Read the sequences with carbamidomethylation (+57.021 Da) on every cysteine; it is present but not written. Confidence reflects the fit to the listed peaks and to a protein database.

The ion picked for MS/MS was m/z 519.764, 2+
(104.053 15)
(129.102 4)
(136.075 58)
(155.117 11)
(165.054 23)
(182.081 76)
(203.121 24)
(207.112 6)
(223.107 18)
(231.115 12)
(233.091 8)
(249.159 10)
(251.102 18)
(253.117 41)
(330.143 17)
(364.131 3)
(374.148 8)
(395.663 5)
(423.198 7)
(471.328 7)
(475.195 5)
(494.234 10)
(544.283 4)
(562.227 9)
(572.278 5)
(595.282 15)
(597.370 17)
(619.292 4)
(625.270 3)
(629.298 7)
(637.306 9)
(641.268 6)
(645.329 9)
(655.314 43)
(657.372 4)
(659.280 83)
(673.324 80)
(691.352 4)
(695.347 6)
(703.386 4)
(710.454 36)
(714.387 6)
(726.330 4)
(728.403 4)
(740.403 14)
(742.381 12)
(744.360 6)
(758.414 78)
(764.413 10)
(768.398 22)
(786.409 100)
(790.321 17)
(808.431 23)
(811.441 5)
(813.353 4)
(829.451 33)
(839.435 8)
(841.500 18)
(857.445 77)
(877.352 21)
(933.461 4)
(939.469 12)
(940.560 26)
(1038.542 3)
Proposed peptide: EQRASTIAY (confidence 98%)
PTMs: none
Elemental formula: C44H71N13O16
Share of listed intensity explained: 51%
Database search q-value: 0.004
From protein: Coiled-coil domain-containing protein 92 (CCDC92, Q53HC0)
Precursor neutral mass: 1037.513 Da
Peaks accounted for: y1 at 182.081; y2 at 253.117; b5 at 572.278; b6 at 673.324; b7 at 786.409; b8 at 857.445; b6-H2O at 655.314; b7-H2O at 768.398; b8-H2O at 839.435; a5 at 544.283; a6 at 645.329; a7 at 758.414; a8 at 829.451; immonium Y at 136.075

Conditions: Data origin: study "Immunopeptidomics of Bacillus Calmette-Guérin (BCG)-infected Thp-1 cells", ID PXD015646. Experimental condition: organism: Homo sapiens infected with Mycobacterium bovis BCG; strain: THP-1; material: macrophage-like cells (PMA-differentiated); treatment: infection with BCG-GFP; extract: HLA class I-bound peptides (W6/32 immunoprecipitation); fraction: pooled odd HPLC fractions. Protease digestion: not performed. The measurements were made on Orbitrap Fusion Lumos.